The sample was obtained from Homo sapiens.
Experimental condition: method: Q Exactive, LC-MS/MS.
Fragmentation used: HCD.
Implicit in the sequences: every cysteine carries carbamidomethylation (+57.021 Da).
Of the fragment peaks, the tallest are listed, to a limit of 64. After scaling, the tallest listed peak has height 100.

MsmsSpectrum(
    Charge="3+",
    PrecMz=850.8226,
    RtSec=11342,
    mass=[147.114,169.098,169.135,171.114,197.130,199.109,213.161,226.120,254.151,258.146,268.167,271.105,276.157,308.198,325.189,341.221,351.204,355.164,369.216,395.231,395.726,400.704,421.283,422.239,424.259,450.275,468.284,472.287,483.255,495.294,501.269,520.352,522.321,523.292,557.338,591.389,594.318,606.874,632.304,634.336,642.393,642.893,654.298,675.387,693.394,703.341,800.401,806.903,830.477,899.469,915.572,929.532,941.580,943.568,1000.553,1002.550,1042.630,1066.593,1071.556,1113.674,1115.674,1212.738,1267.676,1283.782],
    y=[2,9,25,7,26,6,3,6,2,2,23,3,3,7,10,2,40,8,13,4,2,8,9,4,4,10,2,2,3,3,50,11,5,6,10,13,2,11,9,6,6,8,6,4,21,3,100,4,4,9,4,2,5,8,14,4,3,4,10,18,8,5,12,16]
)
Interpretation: VAPTPVQPPIIVAPVATVPAMPQEK (95%)
Chemical formula: C118H196N28O32S; Error: +6.6 ppm; Intensity explained: 81%; Taxon: Homo sapiens; Order not fixed by the main ion series: V1-A2, P5-Q7, P8-I11, P14-V15, A16-T17, P22-Q23
Peak labels:
| m/z | ion |
|---|---|
| 147.11 | y1 |
| 169.10 | internal AP |
| 169.14 | internal PV-CO |
| 171.11 | b2 |
| 197.13 | internal PV |
| 199.11 | internal PT |
| 213.16 | internal IV |
| 226.12 | internal QP |
| 258.15 | y2-H2O |
| 268.17 | b3 |
| 276.16 | y2 |
| 308.20 | internal PPI |
| 325.19 | internal PVQ |
| 341.22 | a4 |
| 351.20 | b4-H2O |
| 355.16 | internal PQE |
| 369.22 | b4 |
| 395.23 | internal PTPV |
| 400.70 | y7 2+ |
| 421.28 | internal PPII |
| 422.24 | internal PVQP |
| 468.28 | internal PVATV |
| 483.26 | y4-H2O |
| 501.27 | y4 |
| 520.35 | internal PPIIV |
| 523.29 | internal PTPVQ |
| 591.39 | internal PPIIVA |
| 632.30 | y5 |
| 634.34 | y12 2+ |
| 654.30 | internal PAMPQE |
| 675.39 | b7-H2O |
| 693.39 | b7 |
| 703.34 | y6 |
| 800.40 | y7 |
| 899.47 | y8 |
| 929.53 | y18 2+ |
| 1071.56 | y10 |
| 1113.67 | b11 |
| 1212.74 | b12 |
| 1267.68 | y12 |
| 1283.78 | b13 |